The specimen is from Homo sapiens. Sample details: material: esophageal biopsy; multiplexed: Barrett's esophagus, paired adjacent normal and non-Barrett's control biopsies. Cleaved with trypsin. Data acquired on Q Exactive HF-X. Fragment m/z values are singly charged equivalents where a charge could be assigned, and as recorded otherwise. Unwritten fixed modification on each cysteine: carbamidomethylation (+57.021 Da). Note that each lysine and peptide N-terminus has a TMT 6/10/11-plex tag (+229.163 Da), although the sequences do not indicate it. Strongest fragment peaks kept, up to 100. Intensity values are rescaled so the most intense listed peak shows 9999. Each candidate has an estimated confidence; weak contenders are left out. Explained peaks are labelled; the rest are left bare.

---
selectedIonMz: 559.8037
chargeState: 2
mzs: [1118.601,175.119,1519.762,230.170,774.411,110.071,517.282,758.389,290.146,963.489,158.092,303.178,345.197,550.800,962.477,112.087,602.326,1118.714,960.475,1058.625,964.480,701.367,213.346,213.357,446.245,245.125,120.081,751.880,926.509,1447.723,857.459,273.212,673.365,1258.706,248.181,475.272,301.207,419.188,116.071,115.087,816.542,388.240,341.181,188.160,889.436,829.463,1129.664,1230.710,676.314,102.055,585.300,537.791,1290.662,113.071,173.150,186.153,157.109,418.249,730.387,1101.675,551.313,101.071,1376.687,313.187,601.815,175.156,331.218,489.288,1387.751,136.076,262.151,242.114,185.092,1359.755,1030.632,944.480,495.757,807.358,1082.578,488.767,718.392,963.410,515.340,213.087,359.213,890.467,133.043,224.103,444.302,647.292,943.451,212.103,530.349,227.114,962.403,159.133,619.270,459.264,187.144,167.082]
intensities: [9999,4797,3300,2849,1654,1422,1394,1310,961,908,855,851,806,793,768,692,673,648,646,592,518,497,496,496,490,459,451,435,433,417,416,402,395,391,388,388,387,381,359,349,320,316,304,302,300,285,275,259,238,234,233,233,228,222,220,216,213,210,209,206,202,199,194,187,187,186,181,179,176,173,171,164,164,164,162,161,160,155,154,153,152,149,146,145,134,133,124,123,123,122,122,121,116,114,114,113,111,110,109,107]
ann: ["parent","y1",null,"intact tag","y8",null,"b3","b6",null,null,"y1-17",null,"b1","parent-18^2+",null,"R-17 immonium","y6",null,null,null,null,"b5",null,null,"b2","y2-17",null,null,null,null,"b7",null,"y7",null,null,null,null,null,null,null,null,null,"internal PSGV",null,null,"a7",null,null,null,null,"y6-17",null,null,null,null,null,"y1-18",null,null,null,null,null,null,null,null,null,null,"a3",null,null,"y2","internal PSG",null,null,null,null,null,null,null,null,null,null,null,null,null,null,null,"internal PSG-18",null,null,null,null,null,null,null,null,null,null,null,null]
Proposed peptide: DTAPSGVSR
Estimated confidence: 99%
Modifications: only the fixed ones | Chemical formula: C43[13C]4H80N13[15N]O17 | Monoisotopic mass: 1117.5930 Da | Mass error: -0.2 ppm | Matched intensity: 54% | Protein's organism: Homo sapiens | Order taken from the database: P4-S5